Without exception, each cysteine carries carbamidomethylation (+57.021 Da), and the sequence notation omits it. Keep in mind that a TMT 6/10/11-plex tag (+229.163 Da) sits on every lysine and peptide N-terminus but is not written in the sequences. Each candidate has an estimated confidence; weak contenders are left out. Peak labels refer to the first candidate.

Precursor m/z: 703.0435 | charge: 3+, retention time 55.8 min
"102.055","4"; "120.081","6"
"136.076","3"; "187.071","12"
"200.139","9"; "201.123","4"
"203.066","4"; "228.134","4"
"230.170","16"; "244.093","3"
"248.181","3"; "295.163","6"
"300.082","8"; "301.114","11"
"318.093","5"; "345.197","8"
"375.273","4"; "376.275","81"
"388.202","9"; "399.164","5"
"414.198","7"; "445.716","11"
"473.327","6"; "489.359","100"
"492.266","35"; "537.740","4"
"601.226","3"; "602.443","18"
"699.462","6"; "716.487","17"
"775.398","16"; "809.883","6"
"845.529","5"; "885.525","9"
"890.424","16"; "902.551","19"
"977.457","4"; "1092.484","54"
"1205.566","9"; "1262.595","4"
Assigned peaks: 489.359: y2, 376.275: y1, 1092.484: b7, 492.266: b2, 902.551: y6, 602.443: y3, 716.487: y4, 775.398: b4, 230.170: tag ion, 890.424: b5, 187.071: internal GE, 301.114: internal GEN, 1205.566: b8, 200.139: internal NL-CO, 885.525: y6-NH3, 345.197: b1, 300.082: internal DSD-H2O, 414.198: internal IGEN, 120.081: Imm-F, 699.462: y4-NH3, 399.164: internal PWD, 318.093: internal DSD, 845.529: y5, 1262.595: b9, 228.134: internal NL, 102.055: Imm-E, 977.457: b6, 203.066: internal DS, 244.093: internal EN, 601.226: internal PWDSD
Call: DFPWDSDIGENLLK
Estimated probability: 99%
Mods: only the fixed ones | Elemental formula: C91[13C]8H149N19[15N]2O29 | Mass error: +2.3 ppm | Intensity explained: 90% | Bonds covered: 12 of 13 | Observed mass: 2106.109 Da | Order not fixed by the main ion series: P3-W4

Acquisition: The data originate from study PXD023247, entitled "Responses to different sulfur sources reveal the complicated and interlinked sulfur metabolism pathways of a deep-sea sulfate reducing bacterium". Origin (species): Oceanidesulfovibrio marinus. Sample conditions: run type: fraction series; strain: CS1; material: cells. enzyme=trypsin. The instrument in this experiment was Q Exactive Plus; ions were fragmented by HCD.